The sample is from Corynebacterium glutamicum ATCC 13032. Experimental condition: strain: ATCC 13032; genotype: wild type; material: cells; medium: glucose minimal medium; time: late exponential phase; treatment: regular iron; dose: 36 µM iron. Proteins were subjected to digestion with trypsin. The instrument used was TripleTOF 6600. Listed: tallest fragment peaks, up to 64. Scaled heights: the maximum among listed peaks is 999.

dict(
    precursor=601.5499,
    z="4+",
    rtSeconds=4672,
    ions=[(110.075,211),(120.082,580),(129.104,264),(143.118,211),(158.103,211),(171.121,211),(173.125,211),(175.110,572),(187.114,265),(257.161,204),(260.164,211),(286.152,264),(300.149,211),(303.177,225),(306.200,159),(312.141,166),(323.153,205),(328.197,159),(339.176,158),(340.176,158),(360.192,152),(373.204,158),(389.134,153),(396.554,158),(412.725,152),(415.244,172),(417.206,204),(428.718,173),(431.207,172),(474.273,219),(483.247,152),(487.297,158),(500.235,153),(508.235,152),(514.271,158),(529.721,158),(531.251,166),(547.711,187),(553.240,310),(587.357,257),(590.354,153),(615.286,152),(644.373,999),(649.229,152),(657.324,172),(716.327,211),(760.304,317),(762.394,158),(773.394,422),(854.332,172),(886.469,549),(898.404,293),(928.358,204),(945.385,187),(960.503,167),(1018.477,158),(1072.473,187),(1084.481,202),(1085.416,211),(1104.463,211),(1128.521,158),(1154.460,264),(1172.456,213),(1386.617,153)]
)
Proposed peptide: ANTEHNYDASSITILEGLEAVR (possible)
Precursor neutral mass: 2402.170 Da
Ions assigned: 474.27 (y4); 587.36 (y5); 644.37 (y6); 553.24 (b5); 945.39 (b8); 257.16 (y2-NH3); 328.20 (y3-NH3); 928.36 (b8-NH3); 1085.42 (b10-H2O); 1172.46 (b11-H2O); 1386.62 (b13-H2O); 110.08 (immonium H)